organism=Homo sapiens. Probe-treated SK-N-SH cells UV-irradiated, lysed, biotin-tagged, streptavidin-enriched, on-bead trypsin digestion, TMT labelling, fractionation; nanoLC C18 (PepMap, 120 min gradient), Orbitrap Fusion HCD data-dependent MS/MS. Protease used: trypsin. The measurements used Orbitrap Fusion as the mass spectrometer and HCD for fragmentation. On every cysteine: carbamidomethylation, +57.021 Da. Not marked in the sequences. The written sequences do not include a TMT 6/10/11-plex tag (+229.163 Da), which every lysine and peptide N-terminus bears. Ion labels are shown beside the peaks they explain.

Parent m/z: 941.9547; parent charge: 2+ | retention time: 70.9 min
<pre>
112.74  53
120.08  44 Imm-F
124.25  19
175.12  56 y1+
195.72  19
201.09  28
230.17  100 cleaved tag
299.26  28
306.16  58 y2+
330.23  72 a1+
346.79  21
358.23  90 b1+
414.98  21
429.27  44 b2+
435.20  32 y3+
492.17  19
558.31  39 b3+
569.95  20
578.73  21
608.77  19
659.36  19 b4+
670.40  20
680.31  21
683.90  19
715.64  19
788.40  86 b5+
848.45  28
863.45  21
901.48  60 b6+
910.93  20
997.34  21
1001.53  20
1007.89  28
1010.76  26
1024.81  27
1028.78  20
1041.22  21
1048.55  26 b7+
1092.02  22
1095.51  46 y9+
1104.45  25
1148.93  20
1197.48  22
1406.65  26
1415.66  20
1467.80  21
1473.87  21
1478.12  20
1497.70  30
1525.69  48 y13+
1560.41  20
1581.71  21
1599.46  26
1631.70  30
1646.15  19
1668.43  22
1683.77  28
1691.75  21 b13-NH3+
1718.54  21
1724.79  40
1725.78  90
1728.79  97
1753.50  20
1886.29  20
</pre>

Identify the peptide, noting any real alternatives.
QAETELFAEAEEMR
How sure: 99%

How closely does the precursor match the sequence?
theoretical_mz=941.9563; error=-1.7 ppm.

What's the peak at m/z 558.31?
The peak at m/z 558.31 belongs to b3+, i.e. the first 3 residues (QAE), charge 1+.